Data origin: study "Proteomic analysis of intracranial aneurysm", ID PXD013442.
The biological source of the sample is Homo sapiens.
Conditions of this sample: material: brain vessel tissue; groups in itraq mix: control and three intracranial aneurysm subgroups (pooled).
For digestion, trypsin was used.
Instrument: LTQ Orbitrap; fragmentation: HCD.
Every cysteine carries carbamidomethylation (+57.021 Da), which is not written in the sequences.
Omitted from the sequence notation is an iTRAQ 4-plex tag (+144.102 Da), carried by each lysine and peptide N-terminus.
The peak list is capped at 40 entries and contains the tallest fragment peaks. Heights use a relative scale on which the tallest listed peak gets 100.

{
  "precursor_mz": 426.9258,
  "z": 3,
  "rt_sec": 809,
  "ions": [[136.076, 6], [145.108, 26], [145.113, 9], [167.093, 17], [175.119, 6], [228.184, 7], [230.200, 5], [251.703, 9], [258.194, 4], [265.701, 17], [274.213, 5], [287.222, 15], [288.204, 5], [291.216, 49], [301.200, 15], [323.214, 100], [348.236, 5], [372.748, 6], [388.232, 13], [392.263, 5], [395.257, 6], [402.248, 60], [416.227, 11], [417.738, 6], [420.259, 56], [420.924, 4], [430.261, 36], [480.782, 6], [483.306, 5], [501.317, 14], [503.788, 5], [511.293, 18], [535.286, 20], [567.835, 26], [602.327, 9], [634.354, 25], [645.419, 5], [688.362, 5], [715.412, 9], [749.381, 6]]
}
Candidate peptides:
- IKDVDEK, 0.99
Modified residues: only the fixed ones
Monoisotopic mass: 1277.7556 Da
Intensity explained: 66%
Protein's organism: Homo sapiens
Precursor neutral mass: 1277.756 Da
Matched peaks: a1 at 230.200, b1 at 258.194, b2++ at 265.701, y1 at 291.216, b3++ at 323.214, b4++ at 372.748, int. KD at 388.232, y2-H2O at 402.248, y2 at 420.259, parent-H2O+++ at 420.924, b5++ at 430.261, y6++ at 511.293, y3 at 535.286, int. KDVD at 602.327, y4 at 634.354, b3 at 645.419, y5 at 749.381